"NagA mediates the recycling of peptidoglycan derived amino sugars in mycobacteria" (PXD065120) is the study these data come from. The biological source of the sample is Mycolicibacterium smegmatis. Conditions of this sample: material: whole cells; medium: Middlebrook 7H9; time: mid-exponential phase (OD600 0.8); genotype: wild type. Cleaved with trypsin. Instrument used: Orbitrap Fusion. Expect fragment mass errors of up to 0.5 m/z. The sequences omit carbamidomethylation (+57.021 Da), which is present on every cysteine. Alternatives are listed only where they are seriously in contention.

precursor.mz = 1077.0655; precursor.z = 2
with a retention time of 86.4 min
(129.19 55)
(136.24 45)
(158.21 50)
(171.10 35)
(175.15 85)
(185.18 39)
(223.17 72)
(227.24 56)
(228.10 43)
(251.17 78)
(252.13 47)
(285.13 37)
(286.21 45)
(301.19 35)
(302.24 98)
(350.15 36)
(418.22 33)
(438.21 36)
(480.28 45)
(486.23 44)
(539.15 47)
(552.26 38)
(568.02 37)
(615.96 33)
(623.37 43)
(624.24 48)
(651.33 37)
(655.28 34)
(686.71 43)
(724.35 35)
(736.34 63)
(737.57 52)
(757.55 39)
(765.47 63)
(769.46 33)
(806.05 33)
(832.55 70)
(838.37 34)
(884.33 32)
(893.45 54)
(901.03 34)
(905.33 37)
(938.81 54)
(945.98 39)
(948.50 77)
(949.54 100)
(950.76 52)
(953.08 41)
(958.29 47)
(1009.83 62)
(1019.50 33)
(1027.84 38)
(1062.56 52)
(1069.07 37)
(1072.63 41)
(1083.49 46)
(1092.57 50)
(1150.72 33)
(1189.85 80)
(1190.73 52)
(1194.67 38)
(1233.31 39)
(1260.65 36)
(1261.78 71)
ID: HLGEDVLEAKLPDITEFAR
Posterior probability: 99%
PTMs: none
Calculated mass: 2152.1164 Da
Precursor mass error: +0.0 ppm
Share of listed intensity explained: 25%
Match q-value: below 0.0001
Protein: Succinate dehydrogenase flavoprotein subunit (sdhA, I7FYK4)
Location: 317-335
Organism: Mycolicibacterium smegmatis
Neutral mass: 2152.116 Da
What each peak is:
- 175.15: y1+ +R
- 623.37: y5+
- 736.34: y6+ +I
- 948.50: y8+ +PD
- 1189.85: y10+ +KL
- 1260.65: y11+ +A
- 251.17: b2+ +HL
- 552.26: b5+ +GED
- 651.33: b6+ +V
- 893.45: b8+ +LE
- 1092.57: b10+ +AK
- 223.17: a2+
- 1190.73: y10+ iso1